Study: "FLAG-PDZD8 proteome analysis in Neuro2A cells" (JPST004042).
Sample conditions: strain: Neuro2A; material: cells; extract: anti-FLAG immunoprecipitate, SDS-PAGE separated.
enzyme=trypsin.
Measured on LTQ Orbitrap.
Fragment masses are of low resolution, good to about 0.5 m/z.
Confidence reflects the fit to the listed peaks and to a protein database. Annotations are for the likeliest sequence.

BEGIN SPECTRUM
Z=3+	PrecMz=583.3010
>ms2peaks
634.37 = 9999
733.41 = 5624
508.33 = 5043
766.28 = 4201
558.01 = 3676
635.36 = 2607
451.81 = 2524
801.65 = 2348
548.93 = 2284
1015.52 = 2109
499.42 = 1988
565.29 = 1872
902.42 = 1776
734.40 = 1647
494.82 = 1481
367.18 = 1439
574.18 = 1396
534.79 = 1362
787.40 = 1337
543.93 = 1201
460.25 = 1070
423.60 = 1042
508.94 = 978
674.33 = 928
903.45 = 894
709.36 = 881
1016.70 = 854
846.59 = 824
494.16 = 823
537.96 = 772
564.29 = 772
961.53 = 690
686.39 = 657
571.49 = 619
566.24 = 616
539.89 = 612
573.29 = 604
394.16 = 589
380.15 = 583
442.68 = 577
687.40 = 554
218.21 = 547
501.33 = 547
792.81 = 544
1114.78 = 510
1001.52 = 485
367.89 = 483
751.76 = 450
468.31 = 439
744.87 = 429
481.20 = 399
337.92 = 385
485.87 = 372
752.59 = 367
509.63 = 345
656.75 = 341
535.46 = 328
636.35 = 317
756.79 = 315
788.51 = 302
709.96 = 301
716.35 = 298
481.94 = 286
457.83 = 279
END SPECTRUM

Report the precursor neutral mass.
(m/z − 1.00728) × 3 = 1746.881 Da.

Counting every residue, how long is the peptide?
15 residues long.

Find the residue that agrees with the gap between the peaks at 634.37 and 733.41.
The interval measures 99.04 and matches valine (V), residue mass 99.07.

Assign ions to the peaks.
218.21 (y2 +AK), 460.25 (y4 +EL), 634.37 (y5 +C[+71.0371]), 733.41 (y6 +V), 367.18 (y6^2), 846.59 (y7 +L), 423.60 (y7^2), 961.53 (y8 +D), 481.20 (y8^2), 537.96 (y9^2 +I), 674.33 (b6), 787.40 (b7 +I), 394.16 (b7^2), 902.42 (b8 +D), 451.81 (b8^2), 1015.52 (b9 +L), 508.33 (b9^2), 558.01 (b10^2 +V), 709.36 (b12^2 +C[+71.0371]E), 801.65 (b14^2 +LA), 442.68 (b8-H2O^2), 499.42 (b9-H2O^2), 548.93 (b10-H2O^2), 766.28 (y13^2 or b13^2), 635.36 (y5 M+1), 734.40 (y6 M+1), 788.51 (b7 M+1), 903.45 (b8 M+1), 1016.70 (b9 M+1)

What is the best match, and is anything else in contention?
TDTRAEIDLVC[+71.0371]ELAK (confidence 0.90)